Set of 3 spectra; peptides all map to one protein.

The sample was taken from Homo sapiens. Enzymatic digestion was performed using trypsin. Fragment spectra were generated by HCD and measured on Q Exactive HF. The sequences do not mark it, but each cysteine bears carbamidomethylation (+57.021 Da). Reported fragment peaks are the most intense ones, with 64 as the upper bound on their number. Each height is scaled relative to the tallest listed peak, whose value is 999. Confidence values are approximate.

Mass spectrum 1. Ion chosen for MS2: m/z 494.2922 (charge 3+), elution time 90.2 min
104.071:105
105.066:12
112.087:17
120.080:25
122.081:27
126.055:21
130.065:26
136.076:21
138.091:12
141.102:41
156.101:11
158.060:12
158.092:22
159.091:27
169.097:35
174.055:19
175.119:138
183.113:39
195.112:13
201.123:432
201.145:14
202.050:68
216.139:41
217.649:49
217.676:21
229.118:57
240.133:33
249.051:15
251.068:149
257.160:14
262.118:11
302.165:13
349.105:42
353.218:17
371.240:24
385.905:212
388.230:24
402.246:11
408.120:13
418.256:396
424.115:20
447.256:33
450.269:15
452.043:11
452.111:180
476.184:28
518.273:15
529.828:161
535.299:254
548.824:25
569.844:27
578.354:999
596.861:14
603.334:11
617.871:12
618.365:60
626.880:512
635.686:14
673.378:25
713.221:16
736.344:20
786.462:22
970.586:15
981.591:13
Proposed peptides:
1) DLPPAALLYRPVR | 99%
Annotated peaks: 578.354 y10++, 626.880 y11++, 201.123 a2, 418.256 y11+++, 385.905 y10+++, 529.828 y9++, 175.119 y1, 618.365 y11-NH3++, 229.118 b2, 141.102 int PA-CO, 169.097 int PA, 240.133 int PAA, 569.844 y10-NH3++, 673.378 y5-NH3, 371.240 y3, 158.092 y1-NH3, 786.462 y6-NH3, 136.076 imm. Y, 112.087 imm. R-NH3, 353.218 int PAAL, 970.586 y8-NH3, 450.269 int PPAAL, 257.160 y2-NH3, 195.112 int PP, 402.246 y6++

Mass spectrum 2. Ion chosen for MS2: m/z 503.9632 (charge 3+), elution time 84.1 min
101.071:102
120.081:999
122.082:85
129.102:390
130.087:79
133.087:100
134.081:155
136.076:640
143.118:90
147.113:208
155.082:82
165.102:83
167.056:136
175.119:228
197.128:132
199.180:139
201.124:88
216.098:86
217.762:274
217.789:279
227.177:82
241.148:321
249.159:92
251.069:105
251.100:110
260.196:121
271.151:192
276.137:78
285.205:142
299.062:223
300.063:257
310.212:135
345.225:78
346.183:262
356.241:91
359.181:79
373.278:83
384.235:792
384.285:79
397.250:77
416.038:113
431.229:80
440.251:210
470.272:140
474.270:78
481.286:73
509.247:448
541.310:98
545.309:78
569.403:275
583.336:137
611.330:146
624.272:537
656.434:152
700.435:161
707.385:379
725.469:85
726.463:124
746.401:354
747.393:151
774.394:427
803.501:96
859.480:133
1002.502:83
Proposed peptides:
1) NRLPPEFSPVIIK | 99%
Annotated peaks: 120.081 imm. F, 384.235 b3, 129.102 y1-H2O, 707.385 b6, 241.148 b4++, 569.403 y5, 147.113 y1, 271.151 b2, 656.434 y6, 285.205 y5++, 310.212 int PVI, 260.196 y2, 803.501 y7, 356.241 a3, 373.278 y3, 431.229 int FSPV, 130.087 y1-NH3, 481.286 b4

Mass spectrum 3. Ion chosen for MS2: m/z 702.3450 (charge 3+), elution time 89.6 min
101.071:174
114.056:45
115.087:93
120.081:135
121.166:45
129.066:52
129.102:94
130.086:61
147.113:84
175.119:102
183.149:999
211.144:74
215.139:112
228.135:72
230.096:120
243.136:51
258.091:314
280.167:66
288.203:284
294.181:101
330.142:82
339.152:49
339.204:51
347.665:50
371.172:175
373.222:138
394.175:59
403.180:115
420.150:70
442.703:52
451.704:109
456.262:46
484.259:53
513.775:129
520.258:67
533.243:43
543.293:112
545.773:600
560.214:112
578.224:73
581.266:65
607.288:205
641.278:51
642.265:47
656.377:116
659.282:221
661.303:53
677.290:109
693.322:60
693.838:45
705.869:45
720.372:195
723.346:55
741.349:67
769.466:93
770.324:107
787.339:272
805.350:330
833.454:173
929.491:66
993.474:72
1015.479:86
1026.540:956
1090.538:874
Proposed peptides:
1) GSQM(+15.99)GTVQPIPCLLSM(+15.99)PTR | 99%
Annotated peaks: 1026.540 y9-CH4SO, 1090.538 y9, 545.773 y9++, 805.350 b8, 787.339 b8-H2O, 659.282 b7-H2O, 607.288 y5, 720.372 y6, 371.172 int IPC, 101.071 imm. Q, 833.454 y7, 373.222 y3, 513.775 y9-CH4SO++, 560.214 b6-H2O, 677.290 b7, 175.119 y1, 1015.479 b10, 578.224 b6, 993.474 y8, 420.150 b4, 741.349 b8-CH4SO, 520.258 y4, 929.491 y8-CH4SO, 484.259 int IPCL, 339.204 int QPI, 705.869 y12-H2O++

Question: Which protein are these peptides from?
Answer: Constitutive coactivator of PPAR-gamma-like protein 1 (FAM120A, Q9NZB2).

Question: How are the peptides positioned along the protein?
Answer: GSQMGTVQPIPCLLSMPTR (520-538), DLPPAALLYRPVR (594-606), NRLPPEFSPVIIK (631-643).

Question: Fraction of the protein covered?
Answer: 4%, that is 45 of 1118 residues.